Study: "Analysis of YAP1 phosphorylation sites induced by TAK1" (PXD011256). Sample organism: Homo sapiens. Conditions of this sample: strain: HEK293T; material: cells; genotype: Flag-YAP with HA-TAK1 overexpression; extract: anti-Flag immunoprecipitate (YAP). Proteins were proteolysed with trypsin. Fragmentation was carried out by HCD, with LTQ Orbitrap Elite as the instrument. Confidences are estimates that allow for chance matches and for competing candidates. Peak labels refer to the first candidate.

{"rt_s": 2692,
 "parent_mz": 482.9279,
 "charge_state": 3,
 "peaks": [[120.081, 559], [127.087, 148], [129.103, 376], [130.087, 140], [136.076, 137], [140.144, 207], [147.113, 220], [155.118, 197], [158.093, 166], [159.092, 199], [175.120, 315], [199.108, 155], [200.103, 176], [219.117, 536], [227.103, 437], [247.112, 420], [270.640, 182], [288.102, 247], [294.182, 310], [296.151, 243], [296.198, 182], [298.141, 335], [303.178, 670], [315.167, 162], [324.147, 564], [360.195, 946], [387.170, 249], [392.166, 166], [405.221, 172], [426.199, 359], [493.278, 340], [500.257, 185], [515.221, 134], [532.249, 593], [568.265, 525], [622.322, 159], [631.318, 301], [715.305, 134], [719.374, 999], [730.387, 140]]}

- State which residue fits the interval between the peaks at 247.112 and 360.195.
  That is a gap of 113.083, so it matches leucine or isoleucine (L/I) (residue mass 113.084).

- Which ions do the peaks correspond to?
    147.113 y1 +K
  294.182 y2 +F
  493.278 y4 +AQ
  622.322 y5 +E
  719.374 y6 +P
  247.112 b2 +M[+15.9949]V
  360.195 b3 +I
  129.103 y1-H2O
  130.087 y1-NH3
  296.198 b3-CH4SO
  219.117 a2
  298.141 int(PEA)
  426.199 int(PEAQ)
  120.081 F immonium

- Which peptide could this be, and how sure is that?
  M[+15.9949]VIITGPPEAQFK
Conf.: very strong
Also possible: none in contention